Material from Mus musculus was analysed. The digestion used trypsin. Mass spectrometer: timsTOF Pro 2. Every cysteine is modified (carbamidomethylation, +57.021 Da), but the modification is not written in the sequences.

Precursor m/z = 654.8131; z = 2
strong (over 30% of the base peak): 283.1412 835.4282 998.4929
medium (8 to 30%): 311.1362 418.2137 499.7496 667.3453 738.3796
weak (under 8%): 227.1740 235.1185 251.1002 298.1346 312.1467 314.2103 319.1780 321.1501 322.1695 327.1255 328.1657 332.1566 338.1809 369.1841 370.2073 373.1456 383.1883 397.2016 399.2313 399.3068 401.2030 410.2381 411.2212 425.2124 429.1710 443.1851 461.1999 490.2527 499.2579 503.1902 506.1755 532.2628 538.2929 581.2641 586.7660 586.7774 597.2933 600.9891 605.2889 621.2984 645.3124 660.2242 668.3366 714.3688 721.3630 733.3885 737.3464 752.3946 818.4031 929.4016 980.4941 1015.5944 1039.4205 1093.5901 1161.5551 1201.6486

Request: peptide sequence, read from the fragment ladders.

A precursor at m/z 654.8131 with charge 2+ means a neutral mass of 1307.612 Da.

From a start of water plus a proton (19.018), the y ions read from the C-terminal end:
y2 338.1809: +319.1631 = a mass that would fit R + Y
y3 425.2124: +87.0315 = S
y4 538.2929: +113.0805 = L/I
y5 667.3453: +129.0524 = E
y6 738.3796: +71.0343 = A
y7 835.4282: +97.0486 = P
y8 998.4929: +163.0647 = Y
y9 1161.5551: +163.0622 = Y
Intact peptide (MH+) less the final y ion: 147.06 = F

From these steps alone: FYYPAELS[gap 319.1631]. L = Leu or Ile.

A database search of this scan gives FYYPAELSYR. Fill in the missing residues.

Gap 319.1631 -> YR (319.164)
Its calculated mass is 1307.619 Da, and the precursor gives 1307.612.

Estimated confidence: 99%
Annotation:
338.1809: y2 +YR
425.2124: y3 +S
538.2929: y4 +L
667.3453: y5 +E
738.3796: y6 +A
835.4282: y7 +P
418.2137: y7^2
998.4929: y8 +Y
499.7496: y8^2
1161.5551: y9 +Y
311.1362: b2 +FY
321.1501: y2-NH3
818.4031: y7-NH3
283.1412: a2
251.1002: internal SY
332.1566: internal YPA
401.2030: internal AELS
411.2212: internal PAEL
461.1999: internal YPAE